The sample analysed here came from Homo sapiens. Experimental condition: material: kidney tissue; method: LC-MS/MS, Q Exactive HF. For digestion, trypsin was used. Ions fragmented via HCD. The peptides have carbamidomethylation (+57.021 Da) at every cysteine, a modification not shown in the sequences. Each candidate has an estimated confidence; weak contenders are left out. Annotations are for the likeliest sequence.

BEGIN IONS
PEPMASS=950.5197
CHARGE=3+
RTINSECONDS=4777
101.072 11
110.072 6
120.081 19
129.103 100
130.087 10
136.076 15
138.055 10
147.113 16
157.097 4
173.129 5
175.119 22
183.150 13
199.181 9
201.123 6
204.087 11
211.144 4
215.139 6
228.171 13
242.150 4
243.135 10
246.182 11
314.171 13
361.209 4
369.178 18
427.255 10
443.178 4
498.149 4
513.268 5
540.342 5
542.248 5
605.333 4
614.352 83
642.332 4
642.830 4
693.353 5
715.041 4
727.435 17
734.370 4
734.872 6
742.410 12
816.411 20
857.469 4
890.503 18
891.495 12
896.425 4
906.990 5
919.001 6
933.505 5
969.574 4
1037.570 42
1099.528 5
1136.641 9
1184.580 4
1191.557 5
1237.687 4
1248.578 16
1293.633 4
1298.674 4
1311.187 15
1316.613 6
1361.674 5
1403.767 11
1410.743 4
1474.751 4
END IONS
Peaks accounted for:
  147.113 y1 +K
  246.182 y2 +V
  361.209 y3 +D
  614.352 y6 +PGV
  727.435 y7 +I
  890.503 y8 +Y
  1037.570 y9 +F
  1136.641 y10 +V
  1237.687 y11 +T
  1311.187 y24²⁺
  228.171 b2 +KV
  969.574 b9
  129.103 y1-H2O
  130.087 y1-NH3
  211.144 b2-NH3
  314.171 int. VDV
  369.178 int. PGVD
  513.268 int. PSSLQ
  542.248 int. PSDLE
  101.072 Imm-Q
  120.081 Imm-F
  136.076 Imm-Y
ID: KVPSSLQTKPSDLETTVFYIPGVDVK at M+1
P(correct): 90%
Could also be: none
Mods: none
Formula: C130H210N30O41
Calculated mass: 2847.5270 Da
Bond coverage: 11 of 25
Source protein: Bridge-like lipid transfer protein family member 1 (BLTP1, Q2LD37)
Observed mass: 2848.537 Da (M+1 peak)
Order not shown by the fragments: K1-V2, P3-K9, P10-T15, P21-V23